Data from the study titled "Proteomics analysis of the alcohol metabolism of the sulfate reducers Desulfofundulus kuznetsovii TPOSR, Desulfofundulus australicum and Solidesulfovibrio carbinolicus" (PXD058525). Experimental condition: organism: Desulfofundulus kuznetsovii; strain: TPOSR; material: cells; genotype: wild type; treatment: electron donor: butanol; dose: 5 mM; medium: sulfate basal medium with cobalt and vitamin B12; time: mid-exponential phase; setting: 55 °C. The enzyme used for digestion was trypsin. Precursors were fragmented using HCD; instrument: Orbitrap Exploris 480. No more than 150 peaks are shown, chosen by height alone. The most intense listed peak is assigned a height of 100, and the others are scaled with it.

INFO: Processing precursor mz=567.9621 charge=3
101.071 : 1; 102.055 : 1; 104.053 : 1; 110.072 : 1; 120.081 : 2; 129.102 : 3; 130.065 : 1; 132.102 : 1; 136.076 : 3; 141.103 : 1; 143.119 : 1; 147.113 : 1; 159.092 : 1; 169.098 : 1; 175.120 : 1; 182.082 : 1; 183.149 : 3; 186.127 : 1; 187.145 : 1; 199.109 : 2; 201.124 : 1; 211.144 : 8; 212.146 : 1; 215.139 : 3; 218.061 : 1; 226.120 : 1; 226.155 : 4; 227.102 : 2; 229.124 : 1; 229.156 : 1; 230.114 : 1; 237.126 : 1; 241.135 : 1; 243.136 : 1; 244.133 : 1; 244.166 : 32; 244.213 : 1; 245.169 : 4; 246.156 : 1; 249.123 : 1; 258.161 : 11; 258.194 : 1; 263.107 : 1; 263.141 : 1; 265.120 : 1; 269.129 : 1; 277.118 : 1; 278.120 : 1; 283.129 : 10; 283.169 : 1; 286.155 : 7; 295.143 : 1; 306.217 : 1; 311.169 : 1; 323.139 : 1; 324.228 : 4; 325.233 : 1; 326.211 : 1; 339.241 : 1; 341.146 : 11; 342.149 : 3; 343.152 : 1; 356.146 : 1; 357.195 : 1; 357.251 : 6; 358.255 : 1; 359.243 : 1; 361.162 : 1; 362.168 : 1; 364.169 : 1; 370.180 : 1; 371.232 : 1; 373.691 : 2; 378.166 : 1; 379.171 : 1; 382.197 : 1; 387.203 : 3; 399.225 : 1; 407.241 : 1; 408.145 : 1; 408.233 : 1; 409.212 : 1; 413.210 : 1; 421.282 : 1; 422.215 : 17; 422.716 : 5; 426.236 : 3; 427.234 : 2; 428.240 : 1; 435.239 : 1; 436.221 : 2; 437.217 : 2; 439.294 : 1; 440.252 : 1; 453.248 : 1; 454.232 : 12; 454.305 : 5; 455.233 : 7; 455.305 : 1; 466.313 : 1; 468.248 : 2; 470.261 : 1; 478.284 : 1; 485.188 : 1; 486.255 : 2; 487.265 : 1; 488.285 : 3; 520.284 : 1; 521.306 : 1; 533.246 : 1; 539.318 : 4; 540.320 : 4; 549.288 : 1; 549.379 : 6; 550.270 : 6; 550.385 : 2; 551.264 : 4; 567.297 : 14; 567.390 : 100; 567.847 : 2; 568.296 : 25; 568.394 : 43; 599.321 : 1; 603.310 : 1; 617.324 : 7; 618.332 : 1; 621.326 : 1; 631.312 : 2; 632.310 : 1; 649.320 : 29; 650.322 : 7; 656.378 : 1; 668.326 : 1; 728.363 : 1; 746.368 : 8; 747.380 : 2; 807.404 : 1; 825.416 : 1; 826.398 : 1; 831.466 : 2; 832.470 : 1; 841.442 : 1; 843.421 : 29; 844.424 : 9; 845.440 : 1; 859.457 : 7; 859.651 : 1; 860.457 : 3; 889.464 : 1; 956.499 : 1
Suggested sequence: KLEDYPLPEEELAR, 99%
PTMs: none; Formula: C76H120N18O26; Theoretical neutral mass: 1700.8621 Da; Error: +1.4 ppm; Matched intensity: 26%; Bonds covered: 11 of 13; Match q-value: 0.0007; Neutral mass: 1700.864 Da; Specificity: one end was not made by the enzyme; Residues whose order the peaks leave open: K1-E3
Peak identities:
E immonium	102.055
Y immonium	136.076
y1	175.120
y2	246.156
int. PEE	356.146
y3	359.243
b3	371.232
b6(2+)	373.691
y7-H2O(2+)	413.210
y7(2+)	422.215
y7(2+)+i	422.716
b4-H2O	468.248
int. PEEE	485.188
b4	486.255
y4	488.285
y5-H2O	599.321
y5	617.324
y5+i	618.332
a5	621.326
b5-H2O	631.312
b5-H2O+i	632.310
b5	649.320
b5+i	650.322
b6-H2O	728.363
b6	746.368
y7-H2O	825.416
y7-NH3	826.398
a7	831.466
a7+i	832.470
b7-H2O	841.442
y7	843.421
y7+i	844.424
b7	859.457
b7+i	860.457
b8	956.499